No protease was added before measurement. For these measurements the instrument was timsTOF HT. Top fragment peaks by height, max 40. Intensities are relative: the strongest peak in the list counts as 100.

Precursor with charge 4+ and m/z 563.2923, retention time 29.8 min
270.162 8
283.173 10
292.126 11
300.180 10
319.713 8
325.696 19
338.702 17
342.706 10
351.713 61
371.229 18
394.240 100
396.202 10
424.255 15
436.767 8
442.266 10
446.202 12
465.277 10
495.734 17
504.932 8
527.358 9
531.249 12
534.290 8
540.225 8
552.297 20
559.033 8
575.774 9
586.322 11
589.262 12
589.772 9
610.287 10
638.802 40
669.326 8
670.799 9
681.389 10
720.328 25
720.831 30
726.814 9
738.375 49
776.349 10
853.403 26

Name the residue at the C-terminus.
Valine, symbol V.

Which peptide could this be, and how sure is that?
KELKAIQYGASAHDWMFRV - 0.99

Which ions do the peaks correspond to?
371.229 = b3 | 442.266 = internal-ELKA | 495.734 = y7(2+) | 504.932 = b14(3+) | 531.249 = y8(2+) | 552.297 = y4 | 559.033 = precursor-NH3(4+) | 586.322 = b11-H2O(2+) | 610.287 = y10(2+) | 638.802 = y11(2+) | 720.328 = y12(2+) | 720.831 = y12(2+) iso1 | 738.375 = y5 | 853.403 = y6

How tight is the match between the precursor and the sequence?
The theoretical m/z is 563.2927, which gives an error of -0.6 ppm.

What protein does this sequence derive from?
Branched-chain-amino-acid aminotransferase, mitochondrial (Bcat2, O35855), residues 375 to 393.

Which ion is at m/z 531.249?
m/z 531.249 = y8(2+); the last 8 residues (AHDWMFRV), charge 2+.